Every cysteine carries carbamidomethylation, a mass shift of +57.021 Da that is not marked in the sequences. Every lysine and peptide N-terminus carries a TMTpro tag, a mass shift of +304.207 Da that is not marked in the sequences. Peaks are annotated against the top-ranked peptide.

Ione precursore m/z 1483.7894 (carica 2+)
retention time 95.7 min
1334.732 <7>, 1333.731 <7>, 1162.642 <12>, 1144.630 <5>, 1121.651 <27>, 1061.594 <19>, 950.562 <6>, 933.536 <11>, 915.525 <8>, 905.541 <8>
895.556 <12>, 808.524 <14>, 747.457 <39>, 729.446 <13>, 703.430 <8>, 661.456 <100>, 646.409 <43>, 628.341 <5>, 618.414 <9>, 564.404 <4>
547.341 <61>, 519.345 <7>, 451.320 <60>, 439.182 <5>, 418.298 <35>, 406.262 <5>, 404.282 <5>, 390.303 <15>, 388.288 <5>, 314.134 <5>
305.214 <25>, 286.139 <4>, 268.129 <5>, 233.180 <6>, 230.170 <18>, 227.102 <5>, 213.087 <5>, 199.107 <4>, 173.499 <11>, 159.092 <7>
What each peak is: 661.46 = y3; 547.34 = b2; 451.32 = y1; 646.41 = b3; 747.46 = b4; 418.30 = b1; 1121.65 = y7; 305.21 = intact tag; 1061.59 = b6; 390.30 = a1; 808.52 = y4; 729.45 = b4-H2O; 1162.64 = b7; 895.56 = y5; 933.54 = b5; 618.41 = a3; 905.54 = a5; 915.53 = b5-H2O; 1334.73 = y9 M+1; 1333.73 = y9; 159.09 = imm. W; 519.35 = a2; 213.09 = internal PD; 1144.63 = b7-H2O; 227.10 = internal PE; 439.18 = internal PDPE; 268.13 = internal TPS-H2O; 314.13 = internal PES; 564.40 = y2; 199.11 = internal TP; 286.14 = internal TPS
Peptide call: LEVTWQTPSTWPDPESFPLK
P(correct): 99%
Mods: only the fixed ones | Intensity explained: 89% | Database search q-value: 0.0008 | Protein: Ciliary neurotrophic factor receptor subunit alpha (Cntfr, Q08406) | Taxon: Rattus norvegicus | Order not shown by the fragments: P8-W11, P12-D13, P14-E15

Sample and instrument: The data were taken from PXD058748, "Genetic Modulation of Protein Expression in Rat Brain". Species of origin: Rattus norvegicus. Conditions of this sample: material: whole brain. enzyme=trypsin. MS2 spectra: HCD, acquired on Orbitrap Fusion.